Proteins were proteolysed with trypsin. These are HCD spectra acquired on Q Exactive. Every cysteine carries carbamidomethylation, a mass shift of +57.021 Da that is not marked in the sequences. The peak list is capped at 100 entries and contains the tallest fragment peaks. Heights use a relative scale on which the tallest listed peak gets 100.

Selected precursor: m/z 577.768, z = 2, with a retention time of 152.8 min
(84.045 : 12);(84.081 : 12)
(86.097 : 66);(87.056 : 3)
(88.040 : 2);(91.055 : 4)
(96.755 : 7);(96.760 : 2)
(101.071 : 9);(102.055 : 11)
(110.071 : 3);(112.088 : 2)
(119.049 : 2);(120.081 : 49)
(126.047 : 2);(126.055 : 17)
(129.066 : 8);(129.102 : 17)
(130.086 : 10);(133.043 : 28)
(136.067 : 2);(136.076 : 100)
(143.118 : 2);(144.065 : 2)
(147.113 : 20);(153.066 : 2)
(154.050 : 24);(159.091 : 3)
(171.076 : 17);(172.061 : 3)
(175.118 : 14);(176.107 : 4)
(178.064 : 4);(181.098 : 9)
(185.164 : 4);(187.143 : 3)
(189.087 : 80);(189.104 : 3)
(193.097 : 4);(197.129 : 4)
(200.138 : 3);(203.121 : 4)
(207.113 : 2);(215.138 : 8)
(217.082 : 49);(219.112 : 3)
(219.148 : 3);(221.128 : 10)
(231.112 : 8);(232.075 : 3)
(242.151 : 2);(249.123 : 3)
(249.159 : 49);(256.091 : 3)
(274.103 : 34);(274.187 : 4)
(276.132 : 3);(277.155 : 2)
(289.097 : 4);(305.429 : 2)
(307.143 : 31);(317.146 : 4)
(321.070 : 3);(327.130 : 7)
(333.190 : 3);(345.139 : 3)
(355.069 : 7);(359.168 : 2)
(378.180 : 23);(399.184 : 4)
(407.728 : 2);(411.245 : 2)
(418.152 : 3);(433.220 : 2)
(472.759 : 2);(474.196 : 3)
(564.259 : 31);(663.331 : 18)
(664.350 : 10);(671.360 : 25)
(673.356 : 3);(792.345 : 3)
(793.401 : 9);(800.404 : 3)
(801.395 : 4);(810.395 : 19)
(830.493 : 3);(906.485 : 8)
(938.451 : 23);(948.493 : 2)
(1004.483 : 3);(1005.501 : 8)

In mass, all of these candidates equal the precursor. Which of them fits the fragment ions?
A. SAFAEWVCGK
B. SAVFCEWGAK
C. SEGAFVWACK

Result: C, SEGAFVWACK.

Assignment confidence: 99%
Peak identities: 147.11: y1, 307.14: y2, 378.18: y3, 564.26: y4, 663.33: y5, 810.40: y6, 938.45: y8, 217.08: b2, 274.10: b3, 345.14: b4, 129.10: y1-18, 130.09: y1-17, 256.09: b3-18, 327.13: b4-18, 474.20: b5-18, 189.09: a2, 317.15: a4, 276.13: internal-GAF, 418.15: internal-WAC, 433.22: internal-FVW, 84.05: imm E-18, 84.08: imm K-17, 102.06: imm E, 120.08: imm F, 133.04: imm C(cam), 159.09: imm W